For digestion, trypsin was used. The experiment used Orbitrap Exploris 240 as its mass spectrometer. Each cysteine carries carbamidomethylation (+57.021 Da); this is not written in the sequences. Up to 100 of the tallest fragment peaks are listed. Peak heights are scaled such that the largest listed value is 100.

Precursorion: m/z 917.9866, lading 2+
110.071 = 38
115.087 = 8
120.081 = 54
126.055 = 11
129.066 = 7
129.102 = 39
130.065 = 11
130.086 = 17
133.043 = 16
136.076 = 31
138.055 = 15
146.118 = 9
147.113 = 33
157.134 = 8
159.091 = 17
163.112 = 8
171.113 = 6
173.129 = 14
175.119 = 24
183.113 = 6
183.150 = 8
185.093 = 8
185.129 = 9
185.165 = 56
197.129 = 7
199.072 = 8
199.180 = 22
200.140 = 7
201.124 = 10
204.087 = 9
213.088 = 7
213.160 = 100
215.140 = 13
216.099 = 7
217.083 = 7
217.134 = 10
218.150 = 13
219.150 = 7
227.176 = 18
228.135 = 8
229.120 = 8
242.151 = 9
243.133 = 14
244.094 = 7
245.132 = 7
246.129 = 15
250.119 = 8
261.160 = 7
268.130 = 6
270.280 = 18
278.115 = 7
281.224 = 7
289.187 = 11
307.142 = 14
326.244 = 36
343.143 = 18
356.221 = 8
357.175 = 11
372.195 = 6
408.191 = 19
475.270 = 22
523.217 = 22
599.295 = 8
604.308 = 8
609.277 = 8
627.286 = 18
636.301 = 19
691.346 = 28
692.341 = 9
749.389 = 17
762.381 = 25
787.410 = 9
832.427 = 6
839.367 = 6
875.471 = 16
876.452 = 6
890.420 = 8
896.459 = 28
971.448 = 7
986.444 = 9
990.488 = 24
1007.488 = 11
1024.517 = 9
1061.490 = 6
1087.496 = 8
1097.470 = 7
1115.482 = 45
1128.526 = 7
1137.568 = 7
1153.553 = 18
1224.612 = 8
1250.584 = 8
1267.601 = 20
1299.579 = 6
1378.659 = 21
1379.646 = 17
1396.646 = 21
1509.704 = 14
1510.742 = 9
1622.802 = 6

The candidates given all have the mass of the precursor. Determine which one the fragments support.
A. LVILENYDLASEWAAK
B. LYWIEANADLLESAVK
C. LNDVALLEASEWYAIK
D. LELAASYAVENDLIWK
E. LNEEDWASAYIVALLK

Answer: A, LVILENYDLASEWAAK.

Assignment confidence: firm
Fragment matches: y(1)+ +K at 147.113 | y(2)+ +A at 218.150 | y(3)+ +A at 289.187 | y(4)+ +W at 475.270 | y(5)+ +E at 604.308 | y(6)+ +S at 691.346 | y(7)+ +A at 762.381 | y(8)+ +L at 875.471 | y(9)+ +D at 990.488 | y(10)+ +Y at 1153.553 | y(11)+ +N at 1267.601 | y(12)+ +E at 1396.646 | y(13)+ +L at 1509.704 | y(14)+ +I at 1622.802 | b(2)+ +LV at 213.160 | b(3)+ +I at 326.244 | y(1)-H2O+ at 129.102 | y(1)-NH3+ at 130.086 | y(2)-H2O+ at 200.140 | y(2)-NH3+ at 201.124 | y(11)-NH3+ at 1250.584 | a(2)+ at 185.165 | int ILE at 356.221 | int LEN at 357.175 | imm Y at 136.076 | imm W at 159.091